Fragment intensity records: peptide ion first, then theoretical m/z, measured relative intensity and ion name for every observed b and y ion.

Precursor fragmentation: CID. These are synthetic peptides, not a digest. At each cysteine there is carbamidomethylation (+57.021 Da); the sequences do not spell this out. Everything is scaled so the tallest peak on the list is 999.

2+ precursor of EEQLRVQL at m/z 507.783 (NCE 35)
260.160	143	y2
359.229	250	y3
378.206	143	b6++
387.151	36	b3
442.235	999	b7++
443.261	428	y7++
515.330	357	y4
628.414	107	y5
656.336	71	b5
755.405	107	b6
756.473	143	y6
883.463	107	b7

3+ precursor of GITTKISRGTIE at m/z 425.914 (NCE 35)
148.060	370	y1
171.113	123	b2
261.145	27	y2
272.160	27	b3
307.697	41	b6++
351.213	14	b7++
362.192	260	y3
373.208	41	b4
388.219	82	y7++
452.267	41	y8++
501.303	41	b5
502.790	123	y9++
508.298	178	b10++
553.314	588	y10++
564.840	999	b11++
575.315	27	y5
609.856	110	y11++
662.347	41	y6

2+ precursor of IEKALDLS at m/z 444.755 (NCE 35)
219.134	100	y2
243.134	410	b2
334.161	100	y3
335.692	50	b6++
371.229	70	b3
388.213	20	y7++
392.234	999	b7++
518.282	40	y5
555.350	300	b5
646.377	909	y6
670.377	360	b6
775.420	240	y7
783.461	470	b7

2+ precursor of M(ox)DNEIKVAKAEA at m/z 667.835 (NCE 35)
219.098	28	y2
263.070	83	b2
290.135	55	y3
358.719	55	y7++
377.113	97	b3
418.230	222	y4
423.705	55	b7++
459.223	42	b8++
479.782	236	y9++
489.267	278	y5
506.155	305	b4
523.271	111	b9++
536.803	513	y10++
558.790	513	b10++
588.335	389	y6
594.317	305	y11++
619.239	500	b5
623.311	999	b11++
716.430	278	y7
747.334	83	b6
829.514	305	y8
846.403	250	b7
917.440	333	b8
958.557	125	y9
1045.535	222	b9
1072.600	55	y10
1116.572	55	b10

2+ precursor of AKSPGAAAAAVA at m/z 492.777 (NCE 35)
189.123	70	y2
200.139	80	b2
260.160	10	y3
287.171	50	b3
331.198	20	y4
363.201	30	b9++
384.224	80	b4
398.719	170	b10++
402.235	30	y5
441.246	40	b5
448.253	999	b11++
457.259	50	y11++
473.272	70	y6
512.283	80	b6
583.320	110	b7
601.330	10	y8
654.357	70	b8
698.383	120	y9
725.394	70	b9
785.415	90	y10
796.431	260	b10
895.500	30	b11

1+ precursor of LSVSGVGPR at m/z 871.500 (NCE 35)
272.172	326	y2
329.193	469	y3
387.224	143	b4
428.262	550	y4
444.245	347	b5
485.283	999	y5
543.314	387	b6
572.315	877	y6
600.335	326	b7
671.383	999	y7
697.388	367	b8
758.416	652	y8

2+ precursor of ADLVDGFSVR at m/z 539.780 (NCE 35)
175.119	30	y1
187.071	20	b2
274.187	40	y2
300.155	260	b3
361.219	220	y3
399.224	310	b4
446.748	270	y8++
504.261	20	y9++
508.288	70	y4
514.251	150	b5
565.309	270	y5
571.272	40	b6
680.336	999	y6
718.341	190	b7
779.405	330	y7
805.373	30	b8
892.489	70	y8
904.441	30	b9

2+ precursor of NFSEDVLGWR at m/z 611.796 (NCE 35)
175.119	30	y1
262.119	230	b2
349.151	30	b3
361.198	80	y2
418.220	490	y3
437.725	10	y7++
478.193	30	b4
481.241	20	y8++
531.304	270	y4
554.775	110	y9++
593.220	370	b5
630.372	80	y5
692.289	110	b6
745.399	200	y6
805.373	190	b7
862.394	40	b8
874.442	230	y7
961.474	999	y8
1048.473	90	b9

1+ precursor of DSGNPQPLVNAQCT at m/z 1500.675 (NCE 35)
593.235	20	y5
599.242	20	b6
692.303	30	y6
809.379	80	b8
902.440	829	y8
908.447	490	b9
1022.490	130	b10
1030.499	20	y9
1093.527	230	b11
1127.551	999	y10
1221.586	250	b12
1241.594	90	y11
1298.616	140	y12
1381.616	300	b13
1385.648	40	y13

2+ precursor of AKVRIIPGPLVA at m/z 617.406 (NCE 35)
399.260	10	y4
466.806	30	b9++
523.348	230	b10++
553.334	300	y6
568.393	10	b5
572.882	999	b11++
666.419	10	y7
681.477	360	b6
778.530	10	b7
835.551	20	b8
1045.688	30	b10

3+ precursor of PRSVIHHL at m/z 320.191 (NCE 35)
132.102	170	y1
171.100	50	b3++
203.614	160	y3++
220.634	220	b4++
254.161	70	b2
260.156	230	y4++
269.161	250	y2
277.176	110	b5++
309.690	40	y5++
341.193	130	b3
345.706	210	b6++
353.206	40	y6++
406.220	839	y3
414.235	999	b7++
431.256	80	y7++
440.262	819	b4
519.304	280	y4
553.346	90	b5
690.405	70	b6

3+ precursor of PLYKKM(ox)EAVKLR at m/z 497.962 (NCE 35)
175.119	44	y1
211.144	133	b2
288.203	44	y2
293.705	44	y5++
374.207	67	b3
416.298	111	y3
431.744	67	y7++
453.741	44	b7++
489.260	133	b8++
515.366	133	y4
538.794	44	b9++
559.839	222	y9++
586.404	89	y5
602.842	44	b10++
630.397	44	b5
641.371	999	y10++
697.913	311	y11++
715.446	67	y6
862.482	44	y7

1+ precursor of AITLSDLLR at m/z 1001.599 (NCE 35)
286.176	20	b3
288.203	40	y2
399.260	160	b4
401.287	999	y3
486.292	40	b5
516.314	60	y4
601.319	240	b6
603.346	120	y5
714.403	270	b7
716.430	110	y6
817.478	120	y7
827.487	90	b8
930.562	40	y8